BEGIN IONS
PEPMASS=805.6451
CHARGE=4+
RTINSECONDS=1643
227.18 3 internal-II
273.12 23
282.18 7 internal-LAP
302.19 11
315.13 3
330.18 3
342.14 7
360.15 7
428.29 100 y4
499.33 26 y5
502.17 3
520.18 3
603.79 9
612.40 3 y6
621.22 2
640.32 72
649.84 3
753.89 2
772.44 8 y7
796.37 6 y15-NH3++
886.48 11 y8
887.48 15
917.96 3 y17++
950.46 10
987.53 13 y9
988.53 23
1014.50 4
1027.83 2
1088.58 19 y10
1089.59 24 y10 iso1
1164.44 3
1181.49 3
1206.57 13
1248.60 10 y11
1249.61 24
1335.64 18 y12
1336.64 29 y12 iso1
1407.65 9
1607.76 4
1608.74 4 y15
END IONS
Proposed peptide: GVNHEKYDNSLKIISN[Deamidated]ASC[Carbamidomethyl]TTNC[Carbamidomethyl]LAPLAK (confidence 55%) or GVN[Deamidated]HEKYDNSLKIISNASC[Carbamidomethyl]TTNC[Carbamidomethyl]LAPLAK (confidence 15%) or GVNHEKYDN[Deamidated]SLKIISNASC[Carbamidomethyl]TTNC[Carbamidomethyl]LAPLAK (confidence 15%) or something else (confidence 15%)

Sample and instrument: organism=Homo sapiens. Sample conditions: run type: fraction series; strain: MHCC97H; material: cells; health: hepatocellular carcinoma; method: Q Exactive, data-dependent LC-MS/MS; fraction: fraction 12. Which fragmentation method? HCD.